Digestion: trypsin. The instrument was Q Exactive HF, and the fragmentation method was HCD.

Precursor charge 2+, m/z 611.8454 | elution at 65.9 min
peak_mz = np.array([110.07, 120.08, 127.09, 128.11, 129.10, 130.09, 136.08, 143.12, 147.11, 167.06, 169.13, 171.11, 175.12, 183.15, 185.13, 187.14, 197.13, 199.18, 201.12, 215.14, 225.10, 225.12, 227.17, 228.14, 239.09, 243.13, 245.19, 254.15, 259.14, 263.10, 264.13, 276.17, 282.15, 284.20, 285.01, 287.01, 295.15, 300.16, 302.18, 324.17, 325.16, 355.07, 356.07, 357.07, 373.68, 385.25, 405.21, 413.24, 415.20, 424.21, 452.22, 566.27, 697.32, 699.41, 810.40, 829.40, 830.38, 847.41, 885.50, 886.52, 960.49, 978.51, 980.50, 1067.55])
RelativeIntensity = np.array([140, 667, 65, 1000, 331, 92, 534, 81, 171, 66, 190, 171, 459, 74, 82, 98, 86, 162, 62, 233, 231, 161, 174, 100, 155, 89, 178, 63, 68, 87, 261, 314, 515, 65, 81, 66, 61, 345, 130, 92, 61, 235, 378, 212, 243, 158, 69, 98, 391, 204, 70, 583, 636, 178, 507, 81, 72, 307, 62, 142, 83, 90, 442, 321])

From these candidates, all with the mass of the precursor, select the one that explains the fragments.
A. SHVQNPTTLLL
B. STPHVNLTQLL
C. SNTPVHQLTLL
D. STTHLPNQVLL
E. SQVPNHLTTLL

The answer is SHVQNPTTLLL, option A. The b and y ion matches total 6 for A, 2 for B, 2 for C, 2 for D and 2 for E.

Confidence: 99%
Peak assignments:
ion	m/z
Imm-H	110.07
b2	225.10
y2-18	227.17
y2	245.19
b3	324.17
b7-18^2	373.68
b8-18^2	424.21
b4	452.22
b5	566.27
b8-18	847.41
b9-18	960.49
b9	978.51